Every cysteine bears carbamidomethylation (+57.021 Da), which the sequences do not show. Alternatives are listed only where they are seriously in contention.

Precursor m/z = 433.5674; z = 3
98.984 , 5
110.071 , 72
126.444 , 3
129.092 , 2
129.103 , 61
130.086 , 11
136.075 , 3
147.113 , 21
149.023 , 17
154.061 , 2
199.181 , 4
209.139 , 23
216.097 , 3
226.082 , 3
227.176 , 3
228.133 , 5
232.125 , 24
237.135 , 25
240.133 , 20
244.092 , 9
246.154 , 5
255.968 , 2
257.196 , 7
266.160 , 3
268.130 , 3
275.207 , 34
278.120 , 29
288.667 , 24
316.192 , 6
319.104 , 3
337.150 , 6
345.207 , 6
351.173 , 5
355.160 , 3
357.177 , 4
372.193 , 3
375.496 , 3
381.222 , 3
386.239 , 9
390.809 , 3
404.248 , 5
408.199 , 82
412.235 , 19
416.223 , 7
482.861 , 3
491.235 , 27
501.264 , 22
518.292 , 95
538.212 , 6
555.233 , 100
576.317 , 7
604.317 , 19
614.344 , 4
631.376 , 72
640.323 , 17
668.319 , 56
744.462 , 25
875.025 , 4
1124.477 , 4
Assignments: 147.113: y1 +K | 275.207: y2 +K | 404.248: y3 +E | 518.292: y4 +N | 631.376: y5 +L | 316.192: y5^2 | 744.462: y6 +L | 237.135: b2 +HV | 351.173: b3 +N | 408.199: b4 +G | 555.233: b5 +M[Oxidation] | 278.120: b5^2 | 668.319: b6 +L | 129.103: y1-H2O | 130.086: y1-NH3 | 257.196: y2-H2O | 386.239: y3-H2O | 501.264: y4-NH3 | 614.344: y5-NH3 | 491.235: b5-CH4SO | 538.212: b5-NH3 | 604.317: b6-CH4SO | 209.139: a2 | 640.323: a6 | 412.235: p-CH4SO^3 | 199.181: int(LL-CO) | 216.097: int(NE-CO) | 226.082: int(NE-H2O) | 227.176: int(LL) | 228.133: int(LN) | 244.092: int(NE) | 319.104: int(NGM[Oxidation]) | 357.177: int(LNE) | 110.071: imm(H)
Sequence: HVNGM[Oxidation]LLNEKK (99%)
Molecular formula: C55H95N17O17S | Monoisotopic mass: 1297.6813 Da | Error: -0.7 ppm | Backbone bonds with an ion: 9 of 10 | Protein match: Polyadenylate-binding protein (SMACR_03445, A0A8S8ZXM2) | Location: 208-218 | Species: Sordaria macrospora | Residues the ladder does not order: H1-V2

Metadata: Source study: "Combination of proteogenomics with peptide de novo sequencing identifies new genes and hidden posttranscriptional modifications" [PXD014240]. Taxon: Sordaria macrospora. Sample conditions: strain: R19027 (wild type); genotype: wild type; genome: PRJNA391581; material: mycelium; time: 7 days; medium: BMM liquid medium; method: trypsin digestion, pH 8. Digestion enzyme: trypsin.